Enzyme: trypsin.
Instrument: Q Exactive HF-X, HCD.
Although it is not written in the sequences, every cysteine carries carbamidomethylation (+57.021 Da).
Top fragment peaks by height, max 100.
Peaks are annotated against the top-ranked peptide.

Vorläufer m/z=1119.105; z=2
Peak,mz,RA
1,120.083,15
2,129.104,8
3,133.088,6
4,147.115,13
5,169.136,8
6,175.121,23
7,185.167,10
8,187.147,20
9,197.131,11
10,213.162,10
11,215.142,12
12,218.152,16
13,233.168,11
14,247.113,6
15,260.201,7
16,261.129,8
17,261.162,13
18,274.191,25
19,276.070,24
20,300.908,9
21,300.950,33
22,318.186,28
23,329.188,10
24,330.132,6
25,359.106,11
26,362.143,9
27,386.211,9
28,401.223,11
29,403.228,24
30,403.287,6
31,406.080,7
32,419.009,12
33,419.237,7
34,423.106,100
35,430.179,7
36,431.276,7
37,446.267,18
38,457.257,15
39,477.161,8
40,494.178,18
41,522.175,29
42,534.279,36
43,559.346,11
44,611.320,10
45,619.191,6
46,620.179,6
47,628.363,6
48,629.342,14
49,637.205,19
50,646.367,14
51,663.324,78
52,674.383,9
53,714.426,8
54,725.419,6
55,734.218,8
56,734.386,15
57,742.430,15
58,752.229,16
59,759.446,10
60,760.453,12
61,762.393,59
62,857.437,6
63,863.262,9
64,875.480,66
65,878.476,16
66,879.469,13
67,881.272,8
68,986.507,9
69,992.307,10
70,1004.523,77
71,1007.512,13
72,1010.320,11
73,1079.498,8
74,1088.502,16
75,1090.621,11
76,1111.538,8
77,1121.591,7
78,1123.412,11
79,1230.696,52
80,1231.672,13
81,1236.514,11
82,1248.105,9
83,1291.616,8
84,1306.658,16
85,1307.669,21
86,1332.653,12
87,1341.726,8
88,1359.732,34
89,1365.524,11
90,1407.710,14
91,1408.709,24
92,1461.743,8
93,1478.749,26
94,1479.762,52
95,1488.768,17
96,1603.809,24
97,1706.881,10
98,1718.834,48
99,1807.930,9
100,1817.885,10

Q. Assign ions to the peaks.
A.
m/z 147.115: y(1)+
m/z 218.152: y(2)+
m/z 446.267: y(4)+
m/z 559.346: y(5)+
m/z 674.383: y(6)+
m/z 878.476: y(8)+
m/z 1007.512: y(9)+
m/z 1306.658: y(12)+
m/z 1407.710: y(13)+
m/z 1478.749: y(14)+
m/z 261.162: b(2)+
m/z 318.186: b(3)+
m/z 431.276: b(4)+
m/z 646.367: b(6)+
m/z 759.446: b(7)+
m/z 1230.696: b(12)+
m/z 1359.732: b(13)+
m/z 129.104: y(1)-H2O+
m/z 1461.743: y(14)-NH3+
m/z 628.363: b(6)-H2O+
m/z 629.342: b(6)-NH3+
m/z 742.430: b(7)-NH3+
m/z 1341.726: b(13)-H2O+
m/z 233.168: a(2)+
m/z 120.083: imm(F)
m/z 1307.669: y(12)+ isotope

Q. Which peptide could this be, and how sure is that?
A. LFGLTNIATGEIEGFDIDIAK 99%

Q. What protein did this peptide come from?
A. Glutamine ABC transporter (Glutamine-binding lipoprotein) (glnH, A0A2X0S2C1, Brochothrix thermosphacta), residues 48 to 68 (not unique: other genes encoding it, 1).

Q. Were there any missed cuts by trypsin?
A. None present.